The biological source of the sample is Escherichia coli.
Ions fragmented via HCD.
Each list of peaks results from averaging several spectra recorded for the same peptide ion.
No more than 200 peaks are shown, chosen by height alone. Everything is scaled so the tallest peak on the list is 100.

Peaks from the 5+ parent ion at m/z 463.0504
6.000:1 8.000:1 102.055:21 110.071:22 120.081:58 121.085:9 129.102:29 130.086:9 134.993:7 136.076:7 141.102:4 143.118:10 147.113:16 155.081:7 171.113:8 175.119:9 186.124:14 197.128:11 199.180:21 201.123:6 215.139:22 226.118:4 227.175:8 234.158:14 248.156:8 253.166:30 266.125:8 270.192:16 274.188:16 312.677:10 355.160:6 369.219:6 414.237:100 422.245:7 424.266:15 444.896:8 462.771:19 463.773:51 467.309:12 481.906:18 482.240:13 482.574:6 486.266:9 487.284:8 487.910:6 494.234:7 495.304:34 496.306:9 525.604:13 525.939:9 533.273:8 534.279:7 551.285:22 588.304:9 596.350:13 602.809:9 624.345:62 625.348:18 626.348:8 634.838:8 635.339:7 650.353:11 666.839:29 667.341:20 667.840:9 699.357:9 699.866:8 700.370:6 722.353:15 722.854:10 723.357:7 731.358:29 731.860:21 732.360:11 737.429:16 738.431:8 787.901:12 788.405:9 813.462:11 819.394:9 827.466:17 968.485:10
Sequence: LRPGAELLEGAHVGNFVEM(+15.99)KK
P(correct): 99%
Competing matches: none found
Formula: C102H167N29O30S | Backbone bonds with an ion: 13 of 20 | Protein match: Bifunctional protein GlmU (glmU, P0ACC7)
Fragment annotation: 102.055 (imm E) | 110.071 (imm H) | 120.081 (imm F) | 121.085 (imm F 13C) | 129.102 (y1-H2O) | 130.086 (y1-NH3) | 147.113 (y1) | 155.081 (PG internal) | 175.119 (b3-H2O++) | 199.180 (LL-CO internal) | 226.118 (PGA internal) | 227.175 (LL internal) | 248.156 (b5++) | 253.166 (b2-NH3) | 266.125 (GAH internal) | 270.192 (b2) | 312.677 (b6++) | 355.160 (PGAE internal) | 369.219 (b7++) | 422.245 (y3) | 424.266 (b4) | 444.896 (y12+++) | 467.309 (a5) | 487.284 (y4-CH4SO) | 487.910 (y13+++) | 495.304 (b5) | 496.306 (b5 13C) | 525.604 (y14+++) | 525.939 (y14+++ 13C) | 533.273 (y4-H2O) | 551.285 (y4) | 596.350 (a6) | 602.809 (y10++) | 624.345 (b6) | 625.348 (b6 13C) | 626.348 (b6 13C2) | 634.838 (y12-CH4SO++) | 635.339 (y12-CH4SO++ 13C) | 650.353 (y5) | 666.839 (y12++) | 667.341 (y12++ 13C) | 667.840 (y12++ 13C2) | 699.357 (y13-CH4SO++) | 699.866 (y13-CH4SO++ 13C) | 700.370 (y13-CH4SO++ 13C2) | 731.358 (y13++) | 731.860 (y13++ 13C) | 732.360 (y13++ 13C2) | 737.429 (b7) | 738.431 (b7 13C) | 787.901 (y14++) | 788.405 (y14++ 13C) | 968.485 (y8)